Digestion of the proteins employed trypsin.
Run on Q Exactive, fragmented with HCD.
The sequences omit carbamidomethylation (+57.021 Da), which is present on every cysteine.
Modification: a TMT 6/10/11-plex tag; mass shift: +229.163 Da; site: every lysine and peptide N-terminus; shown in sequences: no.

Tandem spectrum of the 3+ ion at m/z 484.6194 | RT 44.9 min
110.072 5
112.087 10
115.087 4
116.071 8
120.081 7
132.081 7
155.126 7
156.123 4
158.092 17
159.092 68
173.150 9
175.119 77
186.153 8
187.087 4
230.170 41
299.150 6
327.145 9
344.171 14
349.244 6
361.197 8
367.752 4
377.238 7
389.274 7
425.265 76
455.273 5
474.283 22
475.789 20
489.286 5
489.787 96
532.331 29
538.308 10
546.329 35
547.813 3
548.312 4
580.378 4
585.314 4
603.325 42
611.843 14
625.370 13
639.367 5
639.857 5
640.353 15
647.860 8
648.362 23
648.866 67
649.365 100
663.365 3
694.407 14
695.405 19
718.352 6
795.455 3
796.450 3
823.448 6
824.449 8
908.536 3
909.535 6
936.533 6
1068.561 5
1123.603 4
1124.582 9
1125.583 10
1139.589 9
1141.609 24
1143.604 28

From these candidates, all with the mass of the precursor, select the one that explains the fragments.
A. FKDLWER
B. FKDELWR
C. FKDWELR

(B)
Per candidate, the matched b and y ions number 8 for A, 12 for B and 8 for C.

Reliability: 99%
What each peak is: 175.119 y1 +R | 361.197 y2 +W | 474.283 y3 +L | 603.325 y4 +E | 718.352 y5 +D | 538.308 y6²⁺ +K | 377.238 b1 +F | 367.752 b2²⁺ +K | 425.265 b3²⁺ +D | 489.787 b4²⁺ +E | 546.329 b5²⁺ +L | 639.367 b6²⁺ +W | 158.092 y1-NH3 | 344.171 y2-NH3 | 585.314 y4-H2O | 349.244 a1 | 112.087 imm R-NH3 | 120.081 imm F | 159.092 imm W | 230.170 intact tag